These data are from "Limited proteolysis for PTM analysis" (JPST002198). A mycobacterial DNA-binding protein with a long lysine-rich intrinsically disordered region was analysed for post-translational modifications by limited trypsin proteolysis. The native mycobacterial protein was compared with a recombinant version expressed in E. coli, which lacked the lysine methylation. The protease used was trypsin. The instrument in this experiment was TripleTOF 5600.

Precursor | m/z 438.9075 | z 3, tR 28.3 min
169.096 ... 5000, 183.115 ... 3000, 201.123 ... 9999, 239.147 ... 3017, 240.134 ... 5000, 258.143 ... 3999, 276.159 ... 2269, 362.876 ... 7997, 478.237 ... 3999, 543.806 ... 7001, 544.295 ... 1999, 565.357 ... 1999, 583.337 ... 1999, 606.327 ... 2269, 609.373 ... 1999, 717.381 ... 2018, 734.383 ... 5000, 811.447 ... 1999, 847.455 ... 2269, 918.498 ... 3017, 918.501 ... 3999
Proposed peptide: EVPAAIQKAMEK (confident)
Elemental formula: C57H99N15O18S; Monoisotopic mass: 1313.7013 Da; Error: -0.5 ppm; Share of listed intensity explained: 66%; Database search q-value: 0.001; From protein: Small ribosomal subunit protein uS5 (rpsE, P0A7W3); Location: 55-66; Measured neutral mass: 1313.701 Da; Residues whose order the peaks leave open: E1-V2, P3-A4, A9-M10, E11-K12
Assignments: 169.096 internal PA, 201.123 a2, 240.134 internal PAA, 258.143 y2-H2O, 276.159 y2, 478.237 y4, 543.806 y10^2, 606.327 y5, 609.373 internal PAAIQK, 734.383 y6, 847.455 y7, 918.501 y8